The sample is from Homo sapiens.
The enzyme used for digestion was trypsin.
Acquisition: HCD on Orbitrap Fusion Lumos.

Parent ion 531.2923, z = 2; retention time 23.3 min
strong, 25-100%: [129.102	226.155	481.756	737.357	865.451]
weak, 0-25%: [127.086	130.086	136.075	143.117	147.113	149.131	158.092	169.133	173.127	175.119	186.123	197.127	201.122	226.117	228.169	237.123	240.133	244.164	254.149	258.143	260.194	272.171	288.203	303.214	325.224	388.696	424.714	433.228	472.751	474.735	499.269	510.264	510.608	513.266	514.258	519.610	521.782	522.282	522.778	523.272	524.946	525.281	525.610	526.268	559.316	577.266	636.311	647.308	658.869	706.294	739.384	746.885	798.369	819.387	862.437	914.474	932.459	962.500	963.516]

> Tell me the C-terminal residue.
Residue: arginine (R).

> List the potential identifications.
VPKTAENFR - 95%

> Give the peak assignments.
mz,ion
158.092,y1-NH3
169.133,a2
175.119,y1
197.127,b2
226.155,internal PK
325.224,b3
424.714,y7-NH3(2+)
433.228,y7(2+)
472.751,y8-H2O(2+)
481.756,y8(2+)
522.282,parent-H2O(2+)
522.778,parent-NH3(2+)
636.311,y5
737.357,y6
865.451,y7
962.500,y8

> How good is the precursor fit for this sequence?
The m/z calculates to 531.2905, so the error is +3.3 ppm.

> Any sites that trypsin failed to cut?
1 missed: after K3.

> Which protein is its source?
Peptidyl-prolyl cis-trans isomerase F, mitochondrial (PPIF, P30405), residues 71 to 79; the same sequence is also encoded elsewhere (other genes: 3).